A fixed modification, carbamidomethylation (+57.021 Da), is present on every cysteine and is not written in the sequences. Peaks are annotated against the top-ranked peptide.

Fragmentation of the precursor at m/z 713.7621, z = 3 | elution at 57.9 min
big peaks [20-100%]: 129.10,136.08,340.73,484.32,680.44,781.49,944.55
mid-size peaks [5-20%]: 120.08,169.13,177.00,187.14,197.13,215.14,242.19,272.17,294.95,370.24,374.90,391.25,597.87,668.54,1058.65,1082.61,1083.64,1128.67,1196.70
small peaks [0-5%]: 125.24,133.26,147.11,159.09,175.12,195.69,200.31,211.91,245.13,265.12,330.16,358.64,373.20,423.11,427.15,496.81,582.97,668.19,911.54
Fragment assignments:
- y1 +R, 175.12
- y2 +P, 272.17
- y4 +VL, 484.32
- y6 +PV, 680.44
- y6²⁺, 340.73
- y7 +T, 781.49
- y7²⁺, 391.25
- y8 +Y, 944.55
- y10 +AL, 1128.67
- b2 +LK, 242.19
- b3 +Q, 370.24
- int. PV-CO, 169.13
- int. PV, 197.13
- int. PF, 245.13
- int. YT, 265.12
- F immonium, 120.08
- Y immonium, 136.08
Sequence: LKQPFVQGLALYTPVVLPR
Estimated confidence: 0.99
Molecular formula: C103H167N25O24
Calculated monoisotopic mass: 2138.2616 Da
Matched intensity: 67%
Protein match: Angiotensinogen (AGT, P01019)
Location: 210-228
Protein's organism: Homo sapiens
Precursor neutral mass: 2138.264 Da
Stretches of unproven order: L1-K2, P4-L9, A10-L11, P14-V15, V16-L17

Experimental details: The sample is from Homo sapiens. Note that fragmentation was by HCD.